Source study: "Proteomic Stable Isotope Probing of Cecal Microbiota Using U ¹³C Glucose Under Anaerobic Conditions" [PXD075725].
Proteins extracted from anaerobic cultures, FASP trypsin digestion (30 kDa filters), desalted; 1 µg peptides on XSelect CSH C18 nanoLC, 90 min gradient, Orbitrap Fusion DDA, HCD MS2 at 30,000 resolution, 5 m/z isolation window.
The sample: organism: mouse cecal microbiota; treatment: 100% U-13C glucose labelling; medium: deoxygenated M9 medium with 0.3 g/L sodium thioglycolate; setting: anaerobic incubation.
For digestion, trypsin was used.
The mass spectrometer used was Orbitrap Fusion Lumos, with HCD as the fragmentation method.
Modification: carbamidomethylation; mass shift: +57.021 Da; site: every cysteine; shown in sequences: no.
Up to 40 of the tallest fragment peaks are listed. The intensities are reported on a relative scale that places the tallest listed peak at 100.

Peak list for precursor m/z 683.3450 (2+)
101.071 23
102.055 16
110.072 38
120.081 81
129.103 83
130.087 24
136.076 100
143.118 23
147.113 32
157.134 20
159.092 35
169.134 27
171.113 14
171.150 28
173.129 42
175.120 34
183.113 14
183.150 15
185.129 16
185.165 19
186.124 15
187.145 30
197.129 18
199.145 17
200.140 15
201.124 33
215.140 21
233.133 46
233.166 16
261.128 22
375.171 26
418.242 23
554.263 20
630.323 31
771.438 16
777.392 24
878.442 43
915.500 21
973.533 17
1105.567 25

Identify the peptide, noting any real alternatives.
{"M(+15.99)INITFPDGSVR": "very strong"}

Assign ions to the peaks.
175.120 (y1) | 418.242 (y4) | 630.323 (y6) | 777.392 (y7) | 878.442 (y8) | 1105.567 (y10) | 261.128 (b2) | 375.171 (b3) | 197.129 (b2-CH4SO) | 233.133 (a2) | 120.081 (immonium F)